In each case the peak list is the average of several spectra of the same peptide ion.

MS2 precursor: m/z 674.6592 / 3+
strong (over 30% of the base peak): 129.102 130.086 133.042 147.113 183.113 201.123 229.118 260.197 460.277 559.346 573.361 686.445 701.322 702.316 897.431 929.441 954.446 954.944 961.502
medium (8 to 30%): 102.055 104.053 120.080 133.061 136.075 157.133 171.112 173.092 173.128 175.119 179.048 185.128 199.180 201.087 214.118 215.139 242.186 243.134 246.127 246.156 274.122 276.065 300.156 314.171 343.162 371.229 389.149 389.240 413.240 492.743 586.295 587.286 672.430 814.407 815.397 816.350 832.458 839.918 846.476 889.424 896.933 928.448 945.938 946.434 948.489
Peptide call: LDNSRDLNM[+15.9949]DC[+57.0215]IVAEIK
Posterior probability: 99%
Modifications: oxidation on M9 and carbamidomethylation on C11
Molecular formula: C82H140N24O31S2
Monoisotopic mass: 2020.9558 Da
Explained peaks: y1+ 147.113 | y2+ 260.197 | y3+ 389.240 | y4+ 460.277 | y5+ 559.346 | y6+ 672.430 | y7+ 832.458 | y15++ 897.431 | y16++ 954.944 | b2+ 229.118 | b3+ 343.162 | b5+ 586.295 | b6+ 701.322 | b7+ 814.407 | b8+ 928.448 | y1-H2O+ 129.102 | y1-NH3+ 130.086 | y2-H2O+ 242.186 | y3-H2O+ 371.229 | y16-H2O++ 945.938 | y16-NH3++ 946.434 | a2+ 201.123 | int. VA 171.112 | int. AE-CO 173.092 | int. AE 201.087 | int. EI-CO 215.139 | int. EI 243.134 | int. C[+57.0215]I-CO 246.127 | int. C[+57.0215]I 274.122 | int. DC[+57.0215] 276.065 | int. VAE 300.156 | int. AEI 314.171 | int. DC[+57.0215]I 389.149 | int. IVAE 413.240 | imm(E) 102.055 | imm(M) 104.053 | imm(C(cam)) 133.042 | b7+ M+1 815.397

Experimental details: organism=Homo sapiens. The fragments were produced by HCD.